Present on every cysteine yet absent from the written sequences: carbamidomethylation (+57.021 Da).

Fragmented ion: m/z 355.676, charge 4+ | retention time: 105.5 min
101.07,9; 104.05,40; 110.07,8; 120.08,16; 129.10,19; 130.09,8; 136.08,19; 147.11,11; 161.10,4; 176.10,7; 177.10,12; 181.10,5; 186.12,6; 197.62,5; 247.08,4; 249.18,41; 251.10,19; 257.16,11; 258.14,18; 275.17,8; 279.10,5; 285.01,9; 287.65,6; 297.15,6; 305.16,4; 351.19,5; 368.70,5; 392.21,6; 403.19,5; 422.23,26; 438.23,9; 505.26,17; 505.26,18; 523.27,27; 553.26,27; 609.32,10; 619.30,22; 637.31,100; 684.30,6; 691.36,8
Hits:
- RHGATNVMDYQK, secure, 99%
PTMs: none | Molecular formula: C59H94N20O19S | Calculated mass: 1418.6725 Da | Backbone bonds with an ion: 9 of 11 | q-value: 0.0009 | Source protein: Glutamate--tRNA ligase (gltX, A0AAD1DCI7) | Species: Helicobacter pylori | Measured neutral mass: 1418.675 Da | Residues whose order the peaks leave open: R1-G3
Explained peaks:
101.07 Q immonium
104.05 M immonium
110.07 H immonium
129.10 y1-H2O
130.09 y1-NH3
136.08 Y immonium
147.11 y1
176.10 b3^2
247.08 internal-MD
251.10 internal-DY-CO
257.16 y2-H2O
258.14 y2-NH3
275.17 y2
279.10 internal-DY
351.19 b3
368.70 b7^2
422.23 b4
438.23 y3
505.26 b5-H2O
523.27 b5
553.26 y4
609.32 a6
619.30 b6-H2O
637.31 b6
684.30 y5

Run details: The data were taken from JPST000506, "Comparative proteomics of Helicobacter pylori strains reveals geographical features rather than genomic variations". Sample details: organism: Helicobacter pylori. Protease used: trypsin.